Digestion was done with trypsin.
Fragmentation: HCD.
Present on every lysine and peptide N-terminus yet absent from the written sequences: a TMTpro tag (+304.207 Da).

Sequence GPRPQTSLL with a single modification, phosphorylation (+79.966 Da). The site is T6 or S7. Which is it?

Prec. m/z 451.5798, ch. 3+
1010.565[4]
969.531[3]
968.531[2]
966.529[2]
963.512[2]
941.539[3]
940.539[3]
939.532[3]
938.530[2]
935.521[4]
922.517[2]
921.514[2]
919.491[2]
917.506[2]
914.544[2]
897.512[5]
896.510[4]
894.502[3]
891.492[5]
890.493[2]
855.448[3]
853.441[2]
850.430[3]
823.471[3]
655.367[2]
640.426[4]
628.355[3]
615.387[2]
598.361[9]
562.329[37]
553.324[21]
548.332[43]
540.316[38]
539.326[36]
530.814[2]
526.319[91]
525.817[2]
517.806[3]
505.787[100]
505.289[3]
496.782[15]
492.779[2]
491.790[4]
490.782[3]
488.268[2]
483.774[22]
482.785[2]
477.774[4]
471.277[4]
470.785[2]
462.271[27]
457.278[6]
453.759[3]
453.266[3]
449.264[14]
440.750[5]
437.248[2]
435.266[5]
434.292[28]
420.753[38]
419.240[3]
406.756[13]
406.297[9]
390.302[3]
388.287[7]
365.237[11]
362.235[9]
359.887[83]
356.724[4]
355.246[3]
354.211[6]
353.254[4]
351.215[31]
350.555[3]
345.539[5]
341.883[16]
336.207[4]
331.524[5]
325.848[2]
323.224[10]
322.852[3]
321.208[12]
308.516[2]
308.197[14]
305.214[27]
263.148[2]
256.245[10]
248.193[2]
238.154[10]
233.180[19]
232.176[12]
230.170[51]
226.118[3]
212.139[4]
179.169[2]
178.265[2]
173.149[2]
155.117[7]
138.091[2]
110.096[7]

S7 is the modified position, so the peptide reads GPRPQTS[Phospho]LL. The assignment to S7 agrees with b6^2+ at 471.277 and b6 at 941.539, while the assignment to T6 does not.

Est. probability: 0.95
Lower-ranked matches: GPRPQT[Phospho]SLL (0.05)
Fragment annotation (top candidate): b7-H3PO4^2+ = 505.787, b5^2+ = 420.753, b8-H3PO4^2+ = 562.329, PRP internal = 351.215, b6-H2O^2+ = 462.271, cleaved tag = 305.214, b3^2+ = 308.197, b1 = 362.235, b3-NH3 = 598.361, b6^2+ = 471.277, b7-H3PO4 = 1010.565, b4^2+ = 356.724, b6 = 941.539, b5-NH3 = 823.471, b3 = 615.387